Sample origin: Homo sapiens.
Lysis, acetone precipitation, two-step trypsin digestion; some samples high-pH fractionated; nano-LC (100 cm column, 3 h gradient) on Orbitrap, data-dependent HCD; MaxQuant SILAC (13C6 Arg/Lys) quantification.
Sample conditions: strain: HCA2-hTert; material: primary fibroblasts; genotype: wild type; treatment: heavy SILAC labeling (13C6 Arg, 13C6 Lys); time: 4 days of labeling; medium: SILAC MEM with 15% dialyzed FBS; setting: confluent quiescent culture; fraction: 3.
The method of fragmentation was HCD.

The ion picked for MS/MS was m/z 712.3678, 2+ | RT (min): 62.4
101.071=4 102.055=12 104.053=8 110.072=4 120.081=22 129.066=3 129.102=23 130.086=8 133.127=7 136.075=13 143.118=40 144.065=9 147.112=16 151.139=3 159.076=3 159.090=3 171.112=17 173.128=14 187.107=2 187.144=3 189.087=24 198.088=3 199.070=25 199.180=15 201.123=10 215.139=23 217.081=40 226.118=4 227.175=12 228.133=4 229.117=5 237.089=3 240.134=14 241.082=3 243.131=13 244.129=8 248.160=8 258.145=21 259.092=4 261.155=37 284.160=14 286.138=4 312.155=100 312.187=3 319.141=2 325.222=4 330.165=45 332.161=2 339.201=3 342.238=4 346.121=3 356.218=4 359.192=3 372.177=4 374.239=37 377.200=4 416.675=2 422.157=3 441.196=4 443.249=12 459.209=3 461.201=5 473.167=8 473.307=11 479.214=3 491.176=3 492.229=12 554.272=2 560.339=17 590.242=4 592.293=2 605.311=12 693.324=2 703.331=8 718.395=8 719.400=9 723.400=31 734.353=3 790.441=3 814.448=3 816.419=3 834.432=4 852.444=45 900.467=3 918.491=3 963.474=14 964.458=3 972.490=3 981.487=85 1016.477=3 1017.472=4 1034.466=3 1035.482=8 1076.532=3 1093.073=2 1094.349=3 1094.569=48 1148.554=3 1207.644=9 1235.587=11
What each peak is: 102.055 = imm E | 129.102 = y1-H2O | 130.086 = y1-NH3 | 136.075 = imm Y | 147.112 = y1 | 187.107 = internal SV | 187.144 = internal TL-CO | 189.087 = a2 | 199.070 = b2-H2O | 199.180 = internal LL-CO | 215.139 = internal TL | 217.081 = b2 | 227.175 = internal LL | 228.133 = internal LN | 241.082 = internal EE-H2O | 243.131 = internal LE | 244.129 = y2-NH3 | 259.092 = internal EE | 261.155 = y2 | 312.155 = b3-H2O | 330.165 = b3 | 356.218 = internal LLE | 372.177 = internal LEE | 374.239 = y3 | 422.157 = internal EEY | 443.249 = b4 | 473.307 = y4 | 479.214 = internal EYSV | 560.339 = y5 | 723.400 = y6 | 834.432 = y7-H2O | 852.444 = y7 | 963.474 = y8-H2O | 964.458 = y8-NH3 | 981.487 = y8 | 1094.569 = y9 | 1207.644 = y10
Matches:
#1 DTLLEEYSVLNK (confidence 99%)
Calculated mass: 1422.7242 Da
Precursor error: -2.2 ppm
Share of listed intensity explained: 66%
Cleavages seen: 10 of 11
Source protein: CAAX prenyl protease 1 homolog (ZMPSTE24, O75844)
Residues: 281-292
Observed mass: 1422.721 Da
Stretches of unproven order: D1-T2